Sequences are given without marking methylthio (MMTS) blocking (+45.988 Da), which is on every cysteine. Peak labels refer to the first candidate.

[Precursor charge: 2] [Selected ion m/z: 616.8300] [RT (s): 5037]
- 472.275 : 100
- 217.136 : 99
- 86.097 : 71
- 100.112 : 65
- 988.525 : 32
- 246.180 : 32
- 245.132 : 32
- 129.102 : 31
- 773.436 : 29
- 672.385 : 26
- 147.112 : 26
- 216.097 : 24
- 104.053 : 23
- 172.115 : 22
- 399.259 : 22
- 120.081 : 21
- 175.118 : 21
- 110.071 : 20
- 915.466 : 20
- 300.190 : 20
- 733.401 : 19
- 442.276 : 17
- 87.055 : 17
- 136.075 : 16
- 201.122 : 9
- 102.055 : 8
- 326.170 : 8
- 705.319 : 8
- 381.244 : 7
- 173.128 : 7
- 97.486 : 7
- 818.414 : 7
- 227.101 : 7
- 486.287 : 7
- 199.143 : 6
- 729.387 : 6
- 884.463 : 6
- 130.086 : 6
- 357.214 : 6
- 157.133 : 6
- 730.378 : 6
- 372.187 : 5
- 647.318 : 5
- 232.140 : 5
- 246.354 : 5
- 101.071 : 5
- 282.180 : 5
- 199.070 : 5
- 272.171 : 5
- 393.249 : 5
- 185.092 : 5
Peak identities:
- 86.10: Imm-L/I
- 101.07: Imm-Q
- 102.06: Imm-E
- 104.05: Imm-M
- 129.10: y1-H2O
- 130.09: y1-NH3
- 147.11: y1
- 173.13: internal-LS-CO
- 201.12: internal-LS
- 216.10: internal-SQ
- 217.14: a2
- 227.10: internal-PE
- 245.13: b2
- 246.18: y2
- 326.17: internal-PEV
- 357.21: y3-H2O
- 472.28: y4
- 672.39: y6
- 773.44: y7
- 884.46: y8-NH3
- 988.53: y9
Match: MLSQTSIPEVK, probability 99%
Mods: none; Chemical formula: C53H93N13O18S; Calculated mass: 1231.6482 Da; Cleavages seen: 6 of 10; Protein match: Protein BCH1 (BCH1, Q05029)

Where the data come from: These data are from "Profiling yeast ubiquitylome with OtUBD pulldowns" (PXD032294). The biological material was derived from Saccharomyces cerevisiae. Sample conditions: material: whole cell lysate, affinity pulldown eluate; medium: YPD; time: mid-exponential phase. The protein sample was treated with trypsin for digestion. The experiment used Q Exactive as its mass spectrometer.